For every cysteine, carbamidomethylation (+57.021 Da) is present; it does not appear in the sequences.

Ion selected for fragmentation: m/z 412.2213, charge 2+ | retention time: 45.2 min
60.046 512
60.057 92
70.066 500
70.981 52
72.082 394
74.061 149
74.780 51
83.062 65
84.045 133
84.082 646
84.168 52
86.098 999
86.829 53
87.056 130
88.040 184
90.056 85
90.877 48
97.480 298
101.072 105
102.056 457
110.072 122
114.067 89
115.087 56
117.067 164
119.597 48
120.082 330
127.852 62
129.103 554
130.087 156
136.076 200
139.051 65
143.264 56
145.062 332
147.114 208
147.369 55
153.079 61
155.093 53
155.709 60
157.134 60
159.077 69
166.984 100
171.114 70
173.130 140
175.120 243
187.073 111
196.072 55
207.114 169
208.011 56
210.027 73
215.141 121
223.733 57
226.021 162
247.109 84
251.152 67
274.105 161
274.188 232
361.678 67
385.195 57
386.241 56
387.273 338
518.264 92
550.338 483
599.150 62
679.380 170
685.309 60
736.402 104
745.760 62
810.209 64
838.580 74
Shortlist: {"SGEYIVR": 0.99}
Molecular formula: C36H58N10O12
Theoretical neutral mass: 822.4236 Da
Mass error: +5.4 ppm
Share of listed intensity explained: 43%
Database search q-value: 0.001
Observed mass: 822.428 Da
Specificity: one end was not made by the enzyme
Annotation: a1 60.05 | imm. V 72.08 | imm. E-H2O 84.05 | imm. L/I 86.10 | imm. E 102.06 | a2 117.07 | imm. Y 136.08 | b2 145.06 | y1 175.12 | b3 274.11 | y2 274.19 | y3 387.27 | y4 550.34 | y5 679.38 | y6 736.40

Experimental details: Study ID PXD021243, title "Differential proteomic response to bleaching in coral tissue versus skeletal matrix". Recorded for this sample: organism: Montipora capitata; material: skeletal matrix; treatment: non-bleached. Digestion: trypsin. The peptide ions were fragmented by HCD; the mass spectrometer was Q Exactive.